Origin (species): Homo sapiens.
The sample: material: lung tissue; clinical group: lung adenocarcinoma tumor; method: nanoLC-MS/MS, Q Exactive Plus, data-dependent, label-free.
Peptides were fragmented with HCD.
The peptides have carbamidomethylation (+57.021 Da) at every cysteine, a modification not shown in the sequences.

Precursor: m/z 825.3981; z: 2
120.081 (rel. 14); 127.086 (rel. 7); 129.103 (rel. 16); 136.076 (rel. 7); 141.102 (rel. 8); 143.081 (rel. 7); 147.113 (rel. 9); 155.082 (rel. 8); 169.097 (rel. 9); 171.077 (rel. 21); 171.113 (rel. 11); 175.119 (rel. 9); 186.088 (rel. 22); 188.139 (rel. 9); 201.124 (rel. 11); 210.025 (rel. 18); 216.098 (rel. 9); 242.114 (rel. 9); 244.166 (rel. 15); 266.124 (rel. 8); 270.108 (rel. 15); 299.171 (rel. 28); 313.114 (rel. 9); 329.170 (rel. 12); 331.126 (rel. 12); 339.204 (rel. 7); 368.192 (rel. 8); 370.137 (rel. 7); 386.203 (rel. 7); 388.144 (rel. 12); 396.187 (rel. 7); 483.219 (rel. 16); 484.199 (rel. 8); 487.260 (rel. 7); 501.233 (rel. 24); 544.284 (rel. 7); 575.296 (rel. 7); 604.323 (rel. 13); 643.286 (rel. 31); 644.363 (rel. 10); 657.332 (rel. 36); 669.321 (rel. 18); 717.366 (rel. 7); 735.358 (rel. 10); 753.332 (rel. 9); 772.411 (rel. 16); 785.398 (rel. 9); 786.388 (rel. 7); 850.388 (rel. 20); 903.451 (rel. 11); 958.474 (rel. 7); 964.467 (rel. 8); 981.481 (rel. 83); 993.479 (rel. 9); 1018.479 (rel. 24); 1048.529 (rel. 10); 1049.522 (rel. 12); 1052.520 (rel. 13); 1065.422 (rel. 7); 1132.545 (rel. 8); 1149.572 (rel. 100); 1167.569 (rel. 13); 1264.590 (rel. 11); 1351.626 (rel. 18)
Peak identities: 643.286 is y5+; 981.481 is y8+; 1052.520 is y9+; 1149.572 is y10+; 1264.590 is y11+; 1351.626 is y12+; 171.113 is b2+; 299.171 is b3+; 386.203 is b4+; 501.233 is b5+; 669.321 is b7+; 753.332 is y6-H2O+; 1132.545 is y10-NH3+; 368.192 is b4-H2O+; 483.219 is b5-H2O+; 484.199 is b5-NH3+; 141.102 is internal PA-CO; 169.097 is internal PA; 186.088 is internal GQ; 216.098 is internal QS; 266.124 is internal QH; 313.114 is internal QSD-H2O; 331.126 is internal QSD; 339.204 is internal PLQ; 388.144 is internal GQSD; 604.323 is internal PLQHQ; 735.358 is internal PLQHQM
ID: LGQSDPAPLQHQMDI (99%)
Modified residues: none
Calculated monoisotopic mass: 1648.7879 Da
Precursor mass error: -3.8 ppm
Cleavages seen: 7 of 14
Species: Homo sapiens
Measured neutral mass: 1648.782 Da
Order not shown by the fragments: L1-G2, P8-Q10, H11-I15